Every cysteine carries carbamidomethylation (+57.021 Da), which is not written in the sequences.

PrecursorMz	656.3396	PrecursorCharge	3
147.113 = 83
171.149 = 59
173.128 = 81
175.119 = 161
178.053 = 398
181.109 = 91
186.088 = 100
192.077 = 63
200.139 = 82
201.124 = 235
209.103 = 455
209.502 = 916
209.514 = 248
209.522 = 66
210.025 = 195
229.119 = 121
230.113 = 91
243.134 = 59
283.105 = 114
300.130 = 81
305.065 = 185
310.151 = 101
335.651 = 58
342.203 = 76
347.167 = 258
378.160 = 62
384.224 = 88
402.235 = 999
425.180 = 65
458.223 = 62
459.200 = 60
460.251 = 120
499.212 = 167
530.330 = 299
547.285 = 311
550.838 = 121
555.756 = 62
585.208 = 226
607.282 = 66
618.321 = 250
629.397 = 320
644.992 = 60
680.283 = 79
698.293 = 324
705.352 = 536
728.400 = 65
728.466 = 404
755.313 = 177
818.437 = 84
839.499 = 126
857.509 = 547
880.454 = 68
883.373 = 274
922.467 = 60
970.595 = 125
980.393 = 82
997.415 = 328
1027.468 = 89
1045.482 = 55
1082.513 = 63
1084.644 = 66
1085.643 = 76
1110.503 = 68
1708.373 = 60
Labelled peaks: [(147.113, "y1"), (181.109, "a2"), (186.088, "int GQ"), (201.124, "int EV-CO"), (209.103, "b2"), (229.119, "int EV"), (243.134, "int LE"), (300.130, "int GQN"), (310.151, "b3"), (342.203, "int LEV"), (378.160, "b7²⁺"), (384.224, "y4-H2O"), (402.235, "y4"), (425.180, "b4"), (459.200, "int CLGQ"), (499.212, "b9²⁺"), (530.330, "y5"), (555.756, "b10²⁺"), (585.208, "b5"), (629.397, "y6"), (680.283, "b6-H2O"), (698.293, "b6"), (728.466, "y7"), (755.313, "b7"), (839.499, "y8-H2O"), (857.509, "y8"), (883.373, "b8"), (970.595, "y9"), (980.393, "b9-NH3"), (997.415, "b9"), (1082.513, "a10"), (1084.644, "y10"), (1085.643, "y10 13C"), (1110.503, "b10")]
Proposed sequence: AHTDCLGQNLEVVKPGTK - 0.99
Mods: only the fixed ones
Elemental formula: C83H139N25O28S
Calculated monoisotopic mass: 1965.9942 Da
Matched intensity: 57%
Bonds covered: 14 of 17
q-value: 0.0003
From protein: Tumor necrosis factor receptor superfamily member 21 (Tnfrsf21, Q9EPU5)
Precursor neutral mass: 1965.997 Da

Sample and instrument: In terms of species, the sample is from Mus musculus. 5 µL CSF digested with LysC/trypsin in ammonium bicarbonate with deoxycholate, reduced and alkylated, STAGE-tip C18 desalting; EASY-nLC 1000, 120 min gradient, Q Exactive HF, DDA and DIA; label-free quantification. Experimental condition: material: cerebrospinal fluid. Cleavage enzyme: trypsin. Spectra from Q Exactive HF, fragmentation method HCD.